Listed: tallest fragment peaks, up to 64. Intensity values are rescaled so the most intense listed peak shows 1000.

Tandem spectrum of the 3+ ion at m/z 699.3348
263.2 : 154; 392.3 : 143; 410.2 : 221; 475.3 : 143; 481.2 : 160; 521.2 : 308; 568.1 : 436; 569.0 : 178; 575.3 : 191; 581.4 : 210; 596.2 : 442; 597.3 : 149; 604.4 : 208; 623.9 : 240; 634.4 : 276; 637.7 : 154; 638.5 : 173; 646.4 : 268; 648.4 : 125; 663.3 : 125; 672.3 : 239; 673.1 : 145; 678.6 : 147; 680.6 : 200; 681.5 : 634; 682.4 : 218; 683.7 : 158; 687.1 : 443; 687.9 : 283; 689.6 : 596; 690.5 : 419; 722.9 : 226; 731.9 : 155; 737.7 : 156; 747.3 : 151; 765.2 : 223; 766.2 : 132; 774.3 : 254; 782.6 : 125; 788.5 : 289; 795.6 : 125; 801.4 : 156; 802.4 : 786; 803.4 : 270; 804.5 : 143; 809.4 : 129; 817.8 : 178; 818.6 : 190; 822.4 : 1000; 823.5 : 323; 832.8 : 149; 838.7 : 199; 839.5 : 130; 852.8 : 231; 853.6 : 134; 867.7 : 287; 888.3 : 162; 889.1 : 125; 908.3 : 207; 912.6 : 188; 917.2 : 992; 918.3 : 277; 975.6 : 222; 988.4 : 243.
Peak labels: 392.3 y3 | 521.2 y4 | 634.4 y5 | 765.2 y6 | 822.4 y7 | 912.6 y17^2 | 637.7 b13^2 | 731.9 b15^2 | 788.5 b16^2 | 852.8 b17^2 | 410.2 b5-17 | 975.6 b19^2 or b10 | 766.2 y6 isotope | 823.5 y7 isotope
ID: SGKPGC(+57.02)FIAGADIGMLEAC(+71.04)K (prob. 70%)
Observed mass: 2094.983 Da

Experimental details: Derived from Magallana gigas. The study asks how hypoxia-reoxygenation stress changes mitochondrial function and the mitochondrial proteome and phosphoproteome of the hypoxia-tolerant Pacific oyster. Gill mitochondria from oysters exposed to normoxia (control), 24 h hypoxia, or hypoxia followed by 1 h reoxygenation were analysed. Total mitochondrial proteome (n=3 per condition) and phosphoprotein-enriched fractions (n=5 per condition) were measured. Peptides were generated by digestion with trypsin. The experiment used CID for fragmentation. Fragment tolerance: 0.5 m/z.